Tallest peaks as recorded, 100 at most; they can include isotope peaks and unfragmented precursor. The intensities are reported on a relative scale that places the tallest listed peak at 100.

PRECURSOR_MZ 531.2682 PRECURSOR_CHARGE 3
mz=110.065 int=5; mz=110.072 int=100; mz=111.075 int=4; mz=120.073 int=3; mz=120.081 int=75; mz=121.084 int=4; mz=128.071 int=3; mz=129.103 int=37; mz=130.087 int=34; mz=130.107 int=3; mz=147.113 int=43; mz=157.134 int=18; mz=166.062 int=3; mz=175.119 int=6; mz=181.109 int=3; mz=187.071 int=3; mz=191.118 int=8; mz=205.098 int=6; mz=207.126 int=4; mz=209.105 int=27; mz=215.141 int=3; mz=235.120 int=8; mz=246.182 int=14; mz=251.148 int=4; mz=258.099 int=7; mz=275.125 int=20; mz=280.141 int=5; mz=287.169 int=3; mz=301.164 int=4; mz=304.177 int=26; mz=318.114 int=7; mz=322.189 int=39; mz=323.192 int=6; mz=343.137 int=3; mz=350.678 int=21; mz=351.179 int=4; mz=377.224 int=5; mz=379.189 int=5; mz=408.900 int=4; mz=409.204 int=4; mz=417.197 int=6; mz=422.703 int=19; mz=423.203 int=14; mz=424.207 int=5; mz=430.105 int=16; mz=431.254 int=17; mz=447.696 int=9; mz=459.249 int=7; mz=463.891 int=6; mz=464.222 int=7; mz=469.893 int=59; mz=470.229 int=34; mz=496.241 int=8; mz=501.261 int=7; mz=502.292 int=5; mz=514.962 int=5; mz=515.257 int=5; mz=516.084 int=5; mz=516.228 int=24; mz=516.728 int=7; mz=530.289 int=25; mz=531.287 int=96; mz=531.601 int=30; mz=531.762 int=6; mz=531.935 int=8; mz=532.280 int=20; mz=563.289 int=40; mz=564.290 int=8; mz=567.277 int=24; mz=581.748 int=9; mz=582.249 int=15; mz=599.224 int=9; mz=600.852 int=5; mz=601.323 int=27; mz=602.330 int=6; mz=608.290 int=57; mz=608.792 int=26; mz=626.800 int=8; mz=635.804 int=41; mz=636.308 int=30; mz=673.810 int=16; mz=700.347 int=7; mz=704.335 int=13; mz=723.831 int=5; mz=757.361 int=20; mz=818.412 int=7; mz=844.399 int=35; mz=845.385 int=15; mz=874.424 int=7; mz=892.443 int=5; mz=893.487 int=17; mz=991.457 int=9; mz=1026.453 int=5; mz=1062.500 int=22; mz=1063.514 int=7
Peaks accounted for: y1 +K = 147.113; y2 +V = 246.182; y3 +M = 377.224; y5 +GE = 563.289; y6 +H = 700.347; y6²⁺ = 350.678; y7 +G = 757.361; y7²⁺ = 379.189; y8 +S = 844.399; y8²⁺ = 422.703; y9²⁺ +F = 496.241; y10 +A = 1062.500; y11²⁺ +A = 567.277; y12²⁺ +H = 635.804; y12³⁺ = 424.207; y13²⁺ +H = 704.335; y13³⁺ = 469.893; b3 +ALH = 322.189; b4 +H = 459.249; b6 +AA = 601.323; b6²⁺ = 301.164; b9 +FSG = 892.443; b10²⁺ +H = 515.257; b12²⁺ +GE = 608.290; b13²⁺ +M = 673.810; y1-H2O = 129.103; y1-NH3 = 130.087; y12-H2O²⁺ = 626.800; b3-H2O = 304.177; a2 = 157.134; a4 = 431.254; int HA-CO = 181.109; int GE = 187.071; int HA = 209.105; int HH = 275.125; int HAA = 280.141; int GEM = 318.114; immonium H = 110.072; immonium F = 120.081; immonium H M+1 = 111.075; immonium F M+1 = 121.084; y1-H2O M+1 = 130.107; b3 M+1 = 323.192; y6²⁺ M+1 = 351.179; y8²⁺ M+1 = 423.203; y13³⁺ M+1 = 470.229; y5 M+1 = 564.290; b6 M+1 = 602.330; b12²⁺ M+1 = 608.792; y12²⁺ M+1 = 636.308
First choice: ALHHAAFSGHGEMVK
Probability: 0.99
Other contenders: n/a
Chemical formula: C70H106N22O19S | Calculated mass: 1590.7725 Da | Precursor mass error: +6.4 ppm | Intensity explained: 69% | Backbone bonds with an ion: 12 of 14 | Protein's organism: Homo sapiens | Measured neutral mass: 1590.783 Da | Order taken from the database: A1-L2, G11-E12

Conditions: The biological source of the sample is Homo sapiens. Dissociation method: HCD.